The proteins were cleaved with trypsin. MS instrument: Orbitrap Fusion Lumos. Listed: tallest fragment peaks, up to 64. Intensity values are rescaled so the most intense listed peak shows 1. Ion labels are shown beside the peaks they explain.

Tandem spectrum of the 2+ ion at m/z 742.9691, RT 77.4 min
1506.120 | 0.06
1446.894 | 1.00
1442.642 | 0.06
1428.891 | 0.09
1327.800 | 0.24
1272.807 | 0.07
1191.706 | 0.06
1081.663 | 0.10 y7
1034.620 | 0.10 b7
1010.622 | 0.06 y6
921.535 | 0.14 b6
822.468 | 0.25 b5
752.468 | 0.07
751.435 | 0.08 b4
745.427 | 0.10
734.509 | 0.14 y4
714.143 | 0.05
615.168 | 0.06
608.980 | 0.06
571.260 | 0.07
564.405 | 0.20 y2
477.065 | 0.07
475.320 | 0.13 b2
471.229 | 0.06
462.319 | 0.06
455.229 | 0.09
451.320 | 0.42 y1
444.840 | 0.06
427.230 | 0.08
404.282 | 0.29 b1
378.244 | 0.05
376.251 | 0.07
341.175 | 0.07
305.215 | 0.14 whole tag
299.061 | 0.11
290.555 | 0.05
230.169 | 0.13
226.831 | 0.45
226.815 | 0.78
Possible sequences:
- (tmtpro)-VAFQ(deam)AVIK(tmtpro), probability 0.98
Mods: a TMTpro tag on the N-terminus, deamidation on Q4 and a TMTpro tag on K8
Formula: C58[13C]14H119N11[15N]4O17
Monoisotopic mass: 1483.9259 Da
Share of listed intensity explained: 33%
Bond coverage: 6 of 7
Precursor neutral mass: 1483.924 Da